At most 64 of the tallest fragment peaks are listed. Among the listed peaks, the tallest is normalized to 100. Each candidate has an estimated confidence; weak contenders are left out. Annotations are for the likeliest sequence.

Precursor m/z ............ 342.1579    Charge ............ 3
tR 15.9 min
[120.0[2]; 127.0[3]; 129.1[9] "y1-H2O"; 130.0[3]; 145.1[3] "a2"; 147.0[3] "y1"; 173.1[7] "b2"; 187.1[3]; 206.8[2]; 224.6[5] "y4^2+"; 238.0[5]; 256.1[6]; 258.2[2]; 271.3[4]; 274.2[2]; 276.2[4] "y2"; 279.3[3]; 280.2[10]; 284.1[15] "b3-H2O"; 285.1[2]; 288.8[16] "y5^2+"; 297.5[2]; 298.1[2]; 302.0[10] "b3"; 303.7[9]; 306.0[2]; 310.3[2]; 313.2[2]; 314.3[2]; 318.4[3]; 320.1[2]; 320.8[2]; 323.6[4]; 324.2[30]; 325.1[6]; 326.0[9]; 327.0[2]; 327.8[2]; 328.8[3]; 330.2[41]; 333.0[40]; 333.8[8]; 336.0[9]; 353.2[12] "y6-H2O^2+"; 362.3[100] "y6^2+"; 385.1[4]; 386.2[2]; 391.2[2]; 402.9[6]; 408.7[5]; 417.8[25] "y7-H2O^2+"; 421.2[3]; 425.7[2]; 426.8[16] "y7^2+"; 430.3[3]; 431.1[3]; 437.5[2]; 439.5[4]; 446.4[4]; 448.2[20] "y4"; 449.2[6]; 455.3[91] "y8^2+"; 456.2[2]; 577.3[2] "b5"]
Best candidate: N[+0.9840]GEFKDGEK
Confidence: 99%
Close rivals: none close
Modifications: deamidation on N1; Intensity explained: 55%; Cleavages seen: 7 of 8; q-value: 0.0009; Species: Clostridioides difficile; Precursor neutral mass: 1023.452 Da; Order taken from the database: D6-G7

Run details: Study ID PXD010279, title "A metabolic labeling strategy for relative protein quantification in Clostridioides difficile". The specimen is from Clostridioides difficile 630. The study establishes 15N metabolic labeling for relative protein quantification in Clostridioides difficile 630Δerm. Cytosolic proteomes of cells grown in complex medium (BHI) and two minimal media (CDMM, CDCM), harvested in late exponential and early stationary phase in biological triplicates, were spiked with a 15N-labelled heavy standard and compared with label-free quantification (NSAF, LFQ). Experimental condition: strain: 630Δerm; material: cells; extract: cytosolic protein fraction; medium: brain heart infusion (BHI) complex medium; time: early stationary phase; internal standard: 15N-labelled cells grown on 15N-CDCM. Cleavage enzyme: trypsin. Acquisition details: instrument LTQ Orbitrap Velos, fragmentation CID. MS2 resolution: low (0.5 m/z tolerance).